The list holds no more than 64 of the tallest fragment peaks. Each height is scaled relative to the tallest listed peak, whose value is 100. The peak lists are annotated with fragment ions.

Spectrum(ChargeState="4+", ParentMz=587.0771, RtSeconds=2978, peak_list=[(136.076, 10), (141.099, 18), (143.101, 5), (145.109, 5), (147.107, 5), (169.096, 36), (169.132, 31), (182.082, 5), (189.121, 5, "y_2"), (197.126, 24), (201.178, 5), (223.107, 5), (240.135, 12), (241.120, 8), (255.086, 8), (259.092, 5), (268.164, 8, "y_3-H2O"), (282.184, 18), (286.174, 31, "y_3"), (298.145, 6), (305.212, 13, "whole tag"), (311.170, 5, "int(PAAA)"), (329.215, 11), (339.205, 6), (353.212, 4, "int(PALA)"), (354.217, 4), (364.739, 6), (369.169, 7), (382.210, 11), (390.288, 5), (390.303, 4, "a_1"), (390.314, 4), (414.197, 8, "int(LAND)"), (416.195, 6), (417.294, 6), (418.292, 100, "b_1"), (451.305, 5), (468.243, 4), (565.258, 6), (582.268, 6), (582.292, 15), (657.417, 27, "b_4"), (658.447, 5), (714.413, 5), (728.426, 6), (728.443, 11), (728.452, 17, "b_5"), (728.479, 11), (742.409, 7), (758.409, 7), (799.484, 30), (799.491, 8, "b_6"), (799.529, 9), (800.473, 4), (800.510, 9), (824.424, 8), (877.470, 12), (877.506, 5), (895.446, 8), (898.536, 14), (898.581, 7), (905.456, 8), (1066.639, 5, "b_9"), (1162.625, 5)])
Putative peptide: [iTRAQ8plex]-IPAAAAVPALANDIEAPAVPVA (90%)
Formula: C100[13C]7H177N26[15N]O31
Share of listed intensity explained: 33%
Bond coverage: 7 of 21
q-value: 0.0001
Order not shown by the fragments: P2-A4, V7-A9, L10-V19, V21-A22

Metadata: Biological source: Arachis hypogaea. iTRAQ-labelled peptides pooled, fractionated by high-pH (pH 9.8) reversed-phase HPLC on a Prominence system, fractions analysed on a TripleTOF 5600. The proteins had been digested by trypsin. The mass spectrometer used for acquisition was TripleTOF 5600.